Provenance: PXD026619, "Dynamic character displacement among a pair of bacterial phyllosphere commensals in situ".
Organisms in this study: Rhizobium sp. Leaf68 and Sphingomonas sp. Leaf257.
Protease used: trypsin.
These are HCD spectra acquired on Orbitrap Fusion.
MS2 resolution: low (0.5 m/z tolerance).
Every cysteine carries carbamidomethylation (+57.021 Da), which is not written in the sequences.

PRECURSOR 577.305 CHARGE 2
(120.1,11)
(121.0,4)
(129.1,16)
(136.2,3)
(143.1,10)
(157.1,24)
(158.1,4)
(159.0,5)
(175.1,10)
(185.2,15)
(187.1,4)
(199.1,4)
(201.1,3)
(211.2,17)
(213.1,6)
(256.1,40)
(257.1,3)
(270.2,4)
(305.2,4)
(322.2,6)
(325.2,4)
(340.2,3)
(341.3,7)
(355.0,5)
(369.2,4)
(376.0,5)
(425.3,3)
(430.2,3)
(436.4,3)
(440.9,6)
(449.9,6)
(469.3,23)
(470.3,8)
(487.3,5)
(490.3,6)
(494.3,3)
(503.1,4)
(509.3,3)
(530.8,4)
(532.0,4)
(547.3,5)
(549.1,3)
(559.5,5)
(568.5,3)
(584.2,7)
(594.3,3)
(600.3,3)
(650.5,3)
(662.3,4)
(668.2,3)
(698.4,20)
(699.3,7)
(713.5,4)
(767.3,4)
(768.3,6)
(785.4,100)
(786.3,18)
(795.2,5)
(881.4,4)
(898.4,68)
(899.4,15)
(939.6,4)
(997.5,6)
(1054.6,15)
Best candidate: VGVLSNDFFR
Confidence: very strong
Alternative assignments: n/a
Modified residues: none
Calculated monoisotopic mass: 1152.5928 Da
Intensity explained: 69%
Bond coverage: 9 of 9
Residues the ladder does not order: none
What each peak is: {"y1": 175.1, "y2": 322.2, "y3": 469.3, "y4": 584.2, "y5": 698.4, "y6": 785.4, "y7": 898.4, "y8": 997.5, "y9": 1054.6, "b2": 157.1, "b3": 256.1, "b4": 369.2, "y2-NH3": 305.2, "y6-H2O": 767.3, "y6-NH3": 768.3, "y7-NH3": 881.4, "b7-NH3": 668.2, "a2": 129.1, "a4": 341.3, "imm(F)": 120.1, "y3 isotope": 470.3, "y5 isotope": 699.3, "y6 isotope": 786.3, "y7 isotope": 899.4}